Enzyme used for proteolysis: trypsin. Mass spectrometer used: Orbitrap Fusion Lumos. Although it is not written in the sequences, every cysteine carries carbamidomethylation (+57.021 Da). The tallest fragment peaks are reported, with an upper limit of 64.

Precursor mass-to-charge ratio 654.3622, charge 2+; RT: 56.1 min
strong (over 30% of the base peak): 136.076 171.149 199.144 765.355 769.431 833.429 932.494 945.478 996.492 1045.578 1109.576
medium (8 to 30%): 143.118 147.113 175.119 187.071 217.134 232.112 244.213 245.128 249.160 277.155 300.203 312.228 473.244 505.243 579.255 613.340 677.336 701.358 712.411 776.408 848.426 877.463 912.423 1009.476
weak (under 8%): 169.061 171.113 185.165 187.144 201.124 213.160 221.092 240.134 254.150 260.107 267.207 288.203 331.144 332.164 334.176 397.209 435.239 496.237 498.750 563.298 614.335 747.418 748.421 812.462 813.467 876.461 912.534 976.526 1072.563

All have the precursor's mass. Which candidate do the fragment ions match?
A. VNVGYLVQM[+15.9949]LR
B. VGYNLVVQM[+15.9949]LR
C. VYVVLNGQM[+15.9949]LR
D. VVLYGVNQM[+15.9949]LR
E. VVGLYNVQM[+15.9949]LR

Choice D, VVLYGVNQM[+15.9949]LR.

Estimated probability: 0.99
Fragment matches: 136.076 (imm. Y) | 171.149 (a2) | 175.119 (y1) | 185.165 (int VL-CO) | 199.144 (b2) | 213.160 (int VL) | 221.092 (int YG) | 249.160 (int LY-CO) | 277.155 (int LY) | 288.203 (y2) | 312.228 (b3) | 334.176 (int LYG) | 435.239 (y3) | 498.750 (y8++) | 563.298 (y4) | 613.340 (y5-CH4SO) | 677.336 (y5) | 712.411 (y6-CH4SO) | 769.431 (y7-CH4SO) | 776.408 (y6) | 833.429 (y7) | 932.494 (y8-CH4SO) | 996.492 (y8) | 1045.578 (y9-CH4SO) | 1109.576 (y9)
Likely co-fragmented peptide: EGIPFSVQEM[+15.9949]R, charge 2, m/z 654.82; its peaks: 187.071 (b2) | 397.209 (b4) | 579.255 (y4) | 765.355 (y6) | 912.423 (y7) | 1009.476 (y8)